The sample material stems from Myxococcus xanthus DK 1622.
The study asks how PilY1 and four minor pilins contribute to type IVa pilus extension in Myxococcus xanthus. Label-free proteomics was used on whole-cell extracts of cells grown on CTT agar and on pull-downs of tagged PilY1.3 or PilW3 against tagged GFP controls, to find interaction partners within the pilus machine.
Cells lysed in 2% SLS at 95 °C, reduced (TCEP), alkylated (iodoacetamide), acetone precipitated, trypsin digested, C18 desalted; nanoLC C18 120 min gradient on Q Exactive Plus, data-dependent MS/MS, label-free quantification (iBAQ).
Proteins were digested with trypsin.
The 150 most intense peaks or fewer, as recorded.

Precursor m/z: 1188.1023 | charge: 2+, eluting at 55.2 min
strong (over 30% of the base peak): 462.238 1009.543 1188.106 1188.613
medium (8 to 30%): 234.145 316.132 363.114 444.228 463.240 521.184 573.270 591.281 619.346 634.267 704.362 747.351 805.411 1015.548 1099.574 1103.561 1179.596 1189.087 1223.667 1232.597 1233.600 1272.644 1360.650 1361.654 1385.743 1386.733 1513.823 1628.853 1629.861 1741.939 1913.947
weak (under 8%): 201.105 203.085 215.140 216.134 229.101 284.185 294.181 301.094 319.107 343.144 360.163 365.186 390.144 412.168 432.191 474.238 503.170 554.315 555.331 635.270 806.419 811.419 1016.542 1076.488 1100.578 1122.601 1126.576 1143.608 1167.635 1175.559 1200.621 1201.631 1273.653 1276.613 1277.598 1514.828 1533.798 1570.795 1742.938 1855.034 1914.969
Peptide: MAC(+57.02)SALIDKLEQPITLEPMSK (confidence 99%)
Modifications: carbamidomethylation on C3 | Share of listed intensity explained: 75% | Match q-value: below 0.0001 | Protein: succinate dehydrogenase (sdhB, Q1D6J0) | Location: 89-109 | Organism: Myxococcus xanthus
Peak identities:
y2: 234.145
y3: 365.186
y4: 462.238
y5: 591.281
y6: 704.362
y7: 805.411
y9: 1015.548
y10: 1143.608
y11: 1272.644
y12: 1385.743
y13: 1513.823
y14: 1628.853
y15: 1741.939
y16: 1855.034
b2: 203.085
b3: 363.114
b5: 521.184
b6: 634.267
b7: 747.351
b10: 1103.561
b11: 1232.597
b12: 1360.650
b14: 1570.795
y2-H2O: 216.134
y4-H2O: 444.228
y5-H2O: 573.270
y10-NH3: 1126.576
b5-H2O: 503.170
precursor-NH3++: 1179.596
precursor++: 1188.106
PM-CO internal: 201.105
IT internal: 215.140
PM internal: 229.101
AC(+57.02)S-H2O internal: 301.094
PMS internal: 316.132
AC(+57.02)S internal: 319.107
AC(+57.02)SA internal: 390.144
C(+57.02)SAL internal: 432.191
PITLE internal: 554.315
y4 13C: 463.240
b6 13C: 635.270
y7 13C: 806.419
precursor++ 13C: 1188.613
b11 13C: 1233.600
y11 13C: 1273.653
b12 13C: 1361.654
y13 13C: 1514.828
y14 13C: 1629.861
y15 13C: 1742.938